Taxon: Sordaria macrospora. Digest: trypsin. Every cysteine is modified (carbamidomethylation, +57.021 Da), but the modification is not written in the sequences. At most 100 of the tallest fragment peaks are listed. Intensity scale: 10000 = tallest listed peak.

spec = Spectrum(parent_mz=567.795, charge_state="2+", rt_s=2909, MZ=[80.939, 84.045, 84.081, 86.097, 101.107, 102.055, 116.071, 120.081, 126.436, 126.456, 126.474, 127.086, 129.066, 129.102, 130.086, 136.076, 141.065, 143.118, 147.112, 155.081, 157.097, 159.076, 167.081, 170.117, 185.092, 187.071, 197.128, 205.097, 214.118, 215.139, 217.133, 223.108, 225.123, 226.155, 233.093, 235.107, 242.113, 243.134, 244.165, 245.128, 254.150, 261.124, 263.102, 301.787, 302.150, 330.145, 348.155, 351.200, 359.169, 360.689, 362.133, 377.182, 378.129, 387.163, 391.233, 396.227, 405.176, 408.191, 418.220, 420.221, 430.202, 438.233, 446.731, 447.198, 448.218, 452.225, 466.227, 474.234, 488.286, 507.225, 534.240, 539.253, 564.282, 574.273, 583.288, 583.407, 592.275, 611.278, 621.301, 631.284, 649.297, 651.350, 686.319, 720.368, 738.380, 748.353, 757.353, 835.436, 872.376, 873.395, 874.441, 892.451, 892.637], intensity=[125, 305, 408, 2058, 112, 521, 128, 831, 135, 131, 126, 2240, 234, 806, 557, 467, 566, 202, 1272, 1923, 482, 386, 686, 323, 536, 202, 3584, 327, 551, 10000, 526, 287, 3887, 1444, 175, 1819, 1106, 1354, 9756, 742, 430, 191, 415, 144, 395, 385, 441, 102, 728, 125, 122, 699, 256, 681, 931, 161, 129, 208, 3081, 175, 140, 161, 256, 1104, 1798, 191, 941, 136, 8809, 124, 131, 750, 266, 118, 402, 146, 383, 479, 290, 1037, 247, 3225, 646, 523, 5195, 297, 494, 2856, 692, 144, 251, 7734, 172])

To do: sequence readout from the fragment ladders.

Neutral precursor mass: 1133.575 Da, from m/z 567.795 at charge 2+.

y ladder (C-terminus first), start = water + proton (19.018):
y1 147.112: +128.094 = K
y2 244.165: +97.053 = P
y3 391.233: +147.068 = F
y4 488.286: +97.053 = P
y5 651.350: +163.064 = Y
y6 738.380: +87.030 = S
y7 835.436: +97.056 = P
y8 892.451: +57.015 = G
Subtract the last y ion from the whole peptide (MH+): 242.13 = a gap that may be E + L/I, or K + N (this step gives no order)

These singly charged ions give only part of the sequence: <242.13>GPSYPFPK.

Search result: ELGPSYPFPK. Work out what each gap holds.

EL accounts for the 242.13 gap (calc. 242.127).
The peptide's calculated mass is 1133.576 Da.

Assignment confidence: 0.99
Peaks accounted for: 215.139 is a2, 244.165 is y2, 488.286 is y4, 892.451 is y8, 738.380 is y6, 225.123 is b2-18, 651.350 is y5, 418.220 is y7^2, 835.436 is y7, 127.086 is GP-28 internal, 86.097 is imm L/I, 155.081 is GP internal, 226.155 is y2-18, 243.134 is b2, 147.112 is y1, 242.113 is GPS internal, 466.227 is b5-18, 391.233 is y3, 120.081 is imm F, 129.102 is y1-18, 245.128 is PF internal, 167.081 is PS-18 internal, 130.086 is y1-17, 185.092 is PS internal, 217.133 is PF-28 internal, 720.368 is y6-18, 102.055 is a1, 157.097 is PS-28 internal, 136.076 is imm Y, 348.155 is PSY internal, 84.081 is imm K-17, 330.145 is PSY-18 internal, 592.275 is PSYPF internal, 84.045 is imm E-18, 446.731 is y8^2, 874.441 is y8-18, 408.191 is YPF internal, 261.124 is YP internal, 405.176 is GPSY internal, 360.689 is y6-18^2, 101.107 is imm K